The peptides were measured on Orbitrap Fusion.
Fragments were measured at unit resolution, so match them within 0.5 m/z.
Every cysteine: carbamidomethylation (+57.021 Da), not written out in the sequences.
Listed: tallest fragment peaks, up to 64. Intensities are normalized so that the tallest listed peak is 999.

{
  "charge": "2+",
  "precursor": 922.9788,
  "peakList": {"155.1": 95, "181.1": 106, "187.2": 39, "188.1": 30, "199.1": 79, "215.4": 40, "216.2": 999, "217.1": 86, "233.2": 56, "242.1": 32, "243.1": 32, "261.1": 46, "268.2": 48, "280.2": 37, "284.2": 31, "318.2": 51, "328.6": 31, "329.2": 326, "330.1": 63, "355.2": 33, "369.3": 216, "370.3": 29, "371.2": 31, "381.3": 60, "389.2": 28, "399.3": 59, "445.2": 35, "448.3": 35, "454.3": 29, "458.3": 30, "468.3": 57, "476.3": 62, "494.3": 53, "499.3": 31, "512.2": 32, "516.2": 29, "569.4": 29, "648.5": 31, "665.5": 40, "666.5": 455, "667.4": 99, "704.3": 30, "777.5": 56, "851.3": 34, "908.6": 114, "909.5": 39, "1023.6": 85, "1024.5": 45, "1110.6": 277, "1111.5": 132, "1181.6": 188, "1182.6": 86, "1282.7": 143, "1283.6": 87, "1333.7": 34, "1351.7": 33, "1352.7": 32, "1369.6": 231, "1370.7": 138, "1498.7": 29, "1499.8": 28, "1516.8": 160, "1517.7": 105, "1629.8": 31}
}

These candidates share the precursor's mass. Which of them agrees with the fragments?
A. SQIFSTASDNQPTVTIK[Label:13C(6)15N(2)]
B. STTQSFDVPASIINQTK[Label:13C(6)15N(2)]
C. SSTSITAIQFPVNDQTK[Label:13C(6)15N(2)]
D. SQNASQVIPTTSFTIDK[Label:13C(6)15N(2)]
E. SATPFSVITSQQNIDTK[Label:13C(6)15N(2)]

(A)
The number of matched b and y ions is 19 for A, 1 for B, 5 for C, 4 for D and 2 for E.

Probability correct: 99%
Ions assigned: 216.2 b2 | 666.5 y6 | 329.2 b3 | 1110.6 y10 | 1369.6 y13 | 369.3 y3 | 1181.6 y11 | 1516.8 y14 | 1282.7 y12 | 1370.7 y13 13C | 1111.5 y10 13C | 908.6 y8 | 1517.7 y14 13C | 667.4 y6 13C | 155.1 y1 | 1283.6 y12 13C | 1182.6 y11 13C | 1023.6 y9 | 199.1 b2-NH3 | 476.3 b4 | 468.3 y4 | 777.5 y7-NH3 | 268.2 y2 | 1024.5 y9 13C | 448.3 a4 | 1351.7 y13-H2O | 648.5 y6-H2O | 1629.8 y15 | 458.3 b4-H2O | 1498.7 y14-H2O | 370.3 y3 13C | 569.4 y5